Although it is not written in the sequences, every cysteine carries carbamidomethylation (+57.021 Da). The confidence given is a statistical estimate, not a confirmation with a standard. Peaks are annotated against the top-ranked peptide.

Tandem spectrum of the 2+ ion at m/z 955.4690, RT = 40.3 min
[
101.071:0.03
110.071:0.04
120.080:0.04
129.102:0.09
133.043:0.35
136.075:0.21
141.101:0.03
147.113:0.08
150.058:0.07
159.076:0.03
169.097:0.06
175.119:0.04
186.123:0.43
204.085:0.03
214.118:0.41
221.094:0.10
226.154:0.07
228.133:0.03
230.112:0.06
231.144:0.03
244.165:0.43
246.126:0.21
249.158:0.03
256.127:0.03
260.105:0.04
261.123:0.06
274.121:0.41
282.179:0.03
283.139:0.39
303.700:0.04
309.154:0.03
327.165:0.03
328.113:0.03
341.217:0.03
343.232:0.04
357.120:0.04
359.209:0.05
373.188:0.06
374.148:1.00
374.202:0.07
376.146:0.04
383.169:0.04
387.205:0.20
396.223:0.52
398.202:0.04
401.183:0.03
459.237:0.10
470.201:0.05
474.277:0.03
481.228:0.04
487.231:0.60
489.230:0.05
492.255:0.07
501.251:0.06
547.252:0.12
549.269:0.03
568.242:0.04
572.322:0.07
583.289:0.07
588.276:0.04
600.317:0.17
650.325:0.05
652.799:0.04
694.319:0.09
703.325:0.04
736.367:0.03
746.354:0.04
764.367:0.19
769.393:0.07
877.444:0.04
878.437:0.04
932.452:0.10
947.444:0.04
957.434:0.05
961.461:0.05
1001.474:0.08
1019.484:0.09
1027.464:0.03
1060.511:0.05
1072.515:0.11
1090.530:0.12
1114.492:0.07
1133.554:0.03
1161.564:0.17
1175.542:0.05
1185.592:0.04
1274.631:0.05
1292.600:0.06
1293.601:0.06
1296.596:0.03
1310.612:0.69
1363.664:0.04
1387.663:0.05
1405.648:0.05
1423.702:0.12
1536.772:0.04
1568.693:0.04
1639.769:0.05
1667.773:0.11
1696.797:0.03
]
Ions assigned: y1 +M at 150.058, y2 +A at 221.094, y6 at 547.252, y11 at 1027.464, y12 +S at 1114.492, y14 +PV at 1310.612, y15 +I at 1423.702, y16 +I at 1536.772, y17 +C at 1696.797, b2 +NV at 214.118, b3 +C at 374.148, b4 +I at 487.231, b5 +I at 600.317, b13 at 1363.664, y3-H2O at 274.121, y14-H2O at 1292.600, y14-NH3 at 1293.601, b3-NH3 at 357.120, b4-NH3 at 470.201, b5-NH3 at 583.289, a2 at 186.123, a4 at 459.237, a5 at 572.322, internal ASA at 230.112, internal PAS at 256.127, internal NPA at 283.139, internal PASA at 327.165, internal VCI at 373.188, internal CII at 387.205, internal PASAA at 398.202, internal PVSAH at 492.255, Imm-H at 110.071, Imm-C(cam) at 133.043
Ranking:
- NVCIIPVSAHGTNPASAAM [99%]
PTMs: only the fixed ones | Molecular formula: C80H132N24O26S2 | Calculated mass: 1908.9186 Da | Bonds covered: 9 of 18 | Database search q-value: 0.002 | Order not shown by the fragments: N1-V2, P6-V7, A9-N13, P14-A17

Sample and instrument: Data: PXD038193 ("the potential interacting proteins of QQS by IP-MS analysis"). The sample was taken from Arabidopsis thaliana. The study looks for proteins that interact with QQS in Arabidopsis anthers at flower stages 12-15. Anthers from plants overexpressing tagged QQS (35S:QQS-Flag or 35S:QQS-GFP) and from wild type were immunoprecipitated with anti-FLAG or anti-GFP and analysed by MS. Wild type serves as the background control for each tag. Experimental condition: material: anthers; time: flower stage 12-15; genotype: QQS overexpression (35S:QQS-Flag); extract: anti-FLAG immunoprecipitation. Digestion was done with trypsin. The mass spectrometer used was LTQ, with HCD as the fragmentation method.